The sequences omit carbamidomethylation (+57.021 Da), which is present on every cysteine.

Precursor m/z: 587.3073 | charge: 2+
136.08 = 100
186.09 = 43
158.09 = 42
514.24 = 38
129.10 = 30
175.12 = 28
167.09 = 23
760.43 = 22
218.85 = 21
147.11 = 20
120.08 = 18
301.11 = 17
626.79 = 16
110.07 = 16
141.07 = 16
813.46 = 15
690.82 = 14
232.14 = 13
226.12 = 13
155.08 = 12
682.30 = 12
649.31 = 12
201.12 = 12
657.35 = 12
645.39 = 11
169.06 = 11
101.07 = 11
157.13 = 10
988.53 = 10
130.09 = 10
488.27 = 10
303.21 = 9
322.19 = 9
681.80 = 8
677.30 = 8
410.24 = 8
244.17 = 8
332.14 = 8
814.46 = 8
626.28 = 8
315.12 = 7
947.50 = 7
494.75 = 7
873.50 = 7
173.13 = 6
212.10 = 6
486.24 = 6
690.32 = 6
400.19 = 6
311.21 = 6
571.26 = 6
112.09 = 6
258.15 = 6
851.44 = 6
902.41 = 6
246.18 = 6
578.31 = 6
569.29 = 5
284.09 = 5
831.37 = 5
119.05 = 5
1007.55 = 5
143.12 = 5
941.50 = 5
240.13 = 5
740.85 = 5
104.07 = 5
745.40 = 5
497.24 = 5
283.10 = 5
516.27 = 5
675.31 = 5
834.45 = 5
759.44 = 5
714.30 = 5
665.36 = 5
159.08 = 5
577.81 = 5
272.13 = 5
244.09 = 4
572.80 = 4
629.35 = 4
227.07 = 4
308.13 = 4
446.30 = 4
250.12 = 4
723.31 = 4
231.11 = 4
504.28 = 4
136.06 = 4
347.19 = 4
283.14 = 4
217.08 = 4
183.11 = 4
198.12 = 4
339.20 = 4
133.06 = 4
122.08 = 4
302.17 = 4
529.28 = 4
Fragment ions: imm(Q) = 101.07 | y1-H2O+ = 129.10 | y1-NH3+ = 130.09 | y1+ = 147.11 | a2+ = 158.09 | b2-NH3+ = 169.06 | b2+ = 186.09 | y2+ = 246.18 | b3-H2O+ = 283.10 | b3-NH3+ = 284.09 | b3+ = 301.11 | y4+ = 446.30 | parent-H2O++ = 578.31 | y6+ = 645.39 | y7+ = 760.43 | y8+ = 873.50 | y9+ = 988.53
Sequences that fit: {"NADLN(deam)AQTVVK": 0.98}
Chemical formula: C49H84N14O19
Calculated mass: 1172.6037 Da
Explained intensity: 26%
Bonds covered: 7 of 10
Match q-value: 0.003
Source protein: Protein PRRC2C (PRRC2C, Q9Y520)
Species: Homo sapiens
Residues the ladder does not order: N1-A2, A6-Q7, T8-V9

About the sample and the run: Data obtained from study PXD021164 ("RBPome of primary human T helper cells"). The sample originates from Homo sapiens. Protease used: trypsin. Which instrument and fragmentation? Q Exactive HF and HCD.